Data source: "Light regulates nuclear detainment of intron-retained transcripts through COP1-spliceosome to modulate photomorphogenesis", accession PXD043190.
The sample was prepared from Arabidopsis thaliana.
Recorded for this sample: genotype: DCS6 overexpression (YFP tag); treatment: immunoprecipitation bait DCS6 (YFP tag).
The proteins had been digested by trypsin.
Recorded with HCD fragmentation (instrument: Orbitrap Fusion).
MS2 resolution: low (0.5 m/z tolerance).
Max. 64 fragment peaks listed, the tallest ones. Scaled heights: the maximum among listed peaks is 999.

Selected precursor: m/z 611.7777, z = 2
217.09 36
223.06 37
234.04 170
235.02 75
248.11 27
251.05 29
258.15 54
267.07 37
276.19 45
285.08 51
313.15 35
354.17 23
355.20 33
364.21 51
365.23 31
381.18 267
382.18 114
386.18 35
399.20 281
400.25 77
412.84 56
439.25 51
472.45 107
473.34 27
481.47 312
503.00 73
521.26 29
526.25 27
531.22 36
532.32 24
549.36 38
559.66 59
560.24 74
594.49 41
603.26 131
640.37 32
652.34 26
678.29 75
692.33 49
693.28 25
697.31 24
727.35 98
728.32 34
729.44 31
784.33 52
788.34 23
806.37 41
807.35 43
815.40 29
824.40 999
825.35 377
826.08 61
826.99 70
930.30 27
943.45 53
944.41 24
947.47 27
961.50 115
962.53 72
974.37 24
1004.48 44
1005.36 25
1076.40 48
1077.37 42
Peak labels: a2 (234.04), y2-H2O (258.15), y2 (276.19), y6++ (364.21), b3-H2O (381.18), b3 (399.20), b3 isotope (400.25), y3 (439.25), y8-H2O++ (472.45), y8++ (481.47), y4 (526.25), y5 (640.37), b6 (697.31), y6 (727.35), y6 isotope (728.32), b7 (784.33), y7-H2O (806.37), y7-NH3 (807.35), y7 (824.40), y7 isotope (825.35), b8-NH3 (930.30), y8-H2O (943.45), b8 (947.47), y8 (961.50), y8 isotope (962.53), b9 (1076.40)
Top hit: NFHPSNSYEK [99%]
Modified residues: none; Formula: C54H75N15O18; Calculated monoisotopic mass: 1221.5415 Da; Mass error: -0.5 ppm; Explained intensity: 67%; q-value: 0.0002; Peptide ends: one end was not made by the enzyme; Order not shown by the fragments: N1-F2